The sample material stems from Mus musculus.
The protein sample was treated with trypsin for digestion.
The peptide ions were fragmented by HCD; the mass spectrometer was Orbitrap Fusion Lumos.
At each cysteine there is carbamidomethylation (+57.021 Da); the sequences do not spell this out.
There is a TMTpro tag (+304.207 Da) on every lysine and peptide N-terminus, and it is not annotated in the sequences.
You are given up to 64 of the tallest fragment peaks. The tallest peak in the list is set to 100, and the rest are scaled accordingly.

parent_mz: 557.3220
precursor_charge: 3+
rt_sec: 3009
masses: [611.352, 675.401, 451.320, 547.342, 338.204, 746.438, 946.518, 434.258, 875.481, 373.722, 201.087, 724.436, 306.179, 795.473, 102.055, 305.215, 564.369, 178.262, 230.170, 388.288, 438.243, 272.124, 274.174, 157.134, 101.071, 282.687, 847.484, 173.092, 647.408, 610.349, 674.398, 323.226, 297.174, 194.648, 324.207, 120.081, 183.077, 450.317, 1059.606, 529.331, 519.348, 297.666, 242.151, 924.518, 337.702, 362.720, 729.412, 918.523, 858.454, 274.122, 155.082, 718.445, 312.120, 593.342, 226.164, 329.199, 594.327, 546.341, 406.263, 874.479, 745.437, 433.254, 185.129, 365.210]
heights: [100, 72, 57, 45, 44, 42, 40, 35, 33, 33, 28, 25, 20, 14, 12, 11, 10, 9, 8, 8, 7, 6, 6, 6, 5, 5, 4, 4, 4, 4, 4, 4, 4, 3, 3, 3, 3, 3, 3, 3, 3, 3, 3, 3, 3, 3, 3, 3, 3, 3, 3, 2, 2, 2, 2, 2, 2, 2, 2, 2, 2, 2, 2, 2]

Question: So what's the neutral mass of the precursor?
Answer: 1668.944 Da [(m/z − 1.00728) × 3].

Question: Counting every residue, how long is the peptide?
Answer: 9 residues in total.

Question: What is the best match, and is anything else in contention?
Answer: {"ELQAEALCK": 0.99}

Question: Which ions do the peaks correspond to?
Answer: 451.32: y1 +K, 226.16: y1²⁺, 611.35: y2 +C, 306.18: y2²⁺, 724.44: y3 +L, 362.72: y3²⁺, 795.47: y4 +A, 924.52: y5 +E, 434.26: b1 +E, 547.34: b2 +L, 675.40: b3 +Q, 746.44: b4 +A, 875.48: b5 +E, 946.52: b6 +A, 1059.61: b7 +L, 593.34: y2-H2O, 594.33: y2-NH3, 297.67: y2-NH3²⁺, 529.33: b2-H2O, 729.41: b4-NH3, 858.45: b5-NH3, 406.26: a1, 519.35: a2, 647.41: a3, 718.45: a4, 847.48: a5, 918.52: a6, 157.13: AL-CO internal, 173.09: AE-CO internal, 183.08: AE-H2O internal, 185.13: AL internal, 201.09: AE internal, 242.15: LQ internal, 272.12: AEA internal, 274.12: LC internal, 101.07: imm Q, 102.06: imm E, 305.22: intact tag

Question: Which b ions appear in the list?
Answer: b1, b2, b3, b4, b5, b6 and b7.

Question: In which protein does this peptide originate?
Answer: BAG family molecular chaperone regulator 1 (Bag1, Q60739), residues 275 to 283.